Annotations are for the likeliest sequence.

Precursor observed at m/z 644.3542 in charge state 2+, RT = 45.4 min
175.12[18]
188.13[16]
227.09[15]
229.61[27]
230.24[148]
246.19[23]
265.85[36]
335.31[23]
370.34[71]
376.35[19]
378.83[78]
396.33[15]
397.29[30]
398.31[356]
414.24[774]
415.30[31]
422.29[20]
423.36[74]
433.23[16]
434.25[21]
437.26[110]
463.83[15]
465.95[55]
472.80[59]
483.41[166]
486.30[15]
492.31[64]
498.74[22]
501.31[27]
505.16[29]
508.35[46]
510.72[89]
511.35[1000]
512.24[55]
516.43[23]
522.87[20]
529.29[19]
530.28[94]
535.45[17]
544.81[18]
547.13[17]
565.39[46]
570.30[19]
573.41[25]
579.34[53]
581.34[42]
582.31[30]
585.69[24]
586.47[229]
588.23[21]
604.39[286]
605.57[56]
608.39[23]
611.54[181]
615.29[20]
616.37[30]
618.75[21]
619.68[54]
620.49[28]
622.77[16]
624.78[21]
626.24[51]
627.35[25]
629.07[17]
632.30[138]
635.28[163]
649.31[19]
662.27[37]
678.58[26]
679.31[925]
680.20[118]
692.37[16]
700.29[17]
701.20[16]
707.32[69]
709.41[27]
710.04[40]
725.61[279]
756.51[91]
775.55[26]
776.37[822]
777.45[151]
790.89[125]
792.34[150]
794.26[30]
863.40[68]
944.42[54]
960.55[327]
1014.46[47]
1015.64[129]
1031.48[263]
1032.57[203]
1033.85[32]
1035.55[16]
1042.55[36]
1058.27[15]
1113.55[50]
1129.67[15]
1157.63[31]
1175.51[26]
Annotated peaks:
m/z 175.12: y1
m/z 246.19: y2
m/z 414.24: y4
m/z 581.34: y5
m/z 398.31: b2
m/z 511.35: b3
m/z 608.39: b4
m/z 1042.55: b8
m/z 1113.55: b9
m/z 662.27: y6-H2O
m/z 679.31: y7-H3PO4
m/z 792.34: y8-H3PO4
m/z 944.42: y9-NH3
m/z 776.37: b6-H3PO4
m/z 1015.64: b9-H3PO4
m/z 370.34: a2
m/z 483.41: a3 or y5-H3PO4
m/z 635.28: precursor-H2O(2+)
m/z 415.30: y4 M+1
m/z 512.24: b3 M+1
m/z 680.20: y7-H3PO4 M+1
Assignment: (tmt)-PALPVS(ph)PAAR, probability 0.99
Formula: C52[13C]4H96N14[15N]O17P
Theoretical neutral mass: 1286.6951 Da
Error: -1.0 ppm
Explained intensity: 52%
Bonds covered: 7 of 9
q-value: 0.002
Observed mass: 1286.694 Da

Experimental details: The material is from Homo sapiens. Conditions of this sample: strain: HEK293T; material: cells; extract: phosphopeptide enrichment (Fe-NTA); fraction: 5. The peptides result from digestion with trypsin. MS2 spectra: CID, acquired on Orbitrap Fusion Lumos. The fragment scans are low resolution (about ±0.5 m/z).